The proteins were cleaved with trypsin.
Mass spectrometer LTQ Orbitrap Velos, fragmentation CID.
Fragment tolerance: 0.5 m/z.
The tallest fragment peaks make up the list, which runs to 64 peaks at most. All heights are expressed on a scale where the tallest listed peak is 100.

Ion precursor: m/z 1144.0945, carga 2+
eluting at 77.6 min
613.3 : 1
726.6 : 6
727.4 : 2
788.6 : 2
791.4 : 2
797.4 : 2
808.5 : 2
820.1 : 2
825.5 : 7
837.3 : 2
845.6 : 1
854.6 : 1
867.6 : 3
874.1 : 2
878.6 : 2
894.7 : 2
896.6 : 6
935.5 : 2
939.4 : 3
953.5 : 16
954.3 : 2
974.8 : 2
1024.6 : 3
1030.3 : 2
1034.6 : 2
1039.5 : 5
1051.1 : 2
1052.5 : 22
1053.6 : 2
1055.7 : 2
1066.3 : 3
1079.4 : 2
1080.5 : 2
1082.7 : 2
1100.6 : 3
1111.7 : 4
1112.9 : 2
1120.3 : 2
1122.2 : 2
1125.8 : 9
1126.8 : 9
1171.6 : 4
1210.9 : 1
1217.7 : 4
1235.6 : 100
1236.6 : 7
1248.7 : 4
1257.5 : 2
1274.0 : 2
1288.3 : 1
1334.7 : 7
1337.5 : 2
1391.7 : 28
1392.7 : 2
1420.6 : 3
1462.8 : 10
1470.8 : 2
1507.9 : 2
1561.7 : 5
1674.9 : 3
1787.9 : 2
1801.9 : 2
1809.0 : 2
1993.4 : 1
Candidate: DGDLVIIVAGVPVGDSGTTNLM(ox)K (fairly confident)
Molecular formula: C98H167N25O35S | Matched intensity: 73% | Residues whose order the peaks leave open: D1-V5, P12-V13, G14-D15, S16-K23
Fragment annotation:
* 726.6 = b7
* 727.4 = b7 isotope
* 825.5 = b8
* 867.6 = y8
* 896.6 = b9
* 935.5 = b10-H2O
* 953.5 = b10
* 1024.6 = a11
* 1034.6 = b11-H2O
* 1039.5 = y10
* 1052.5 = b11
* 1053.6 = b11 isotope
* 1217.7 = y12-H2O
* 1235.6 = y12
* 1236.6 = y12 isotope
* 1248.7 = b13
* 1334.7 = y13
* 1391.7 = y14
* 1392.7 = y14 isotope
* 1420.6 = b15
* 1462.8 = y15
* 1561.7 = y16
* 1674.9 = y17
* 1787.9 = y18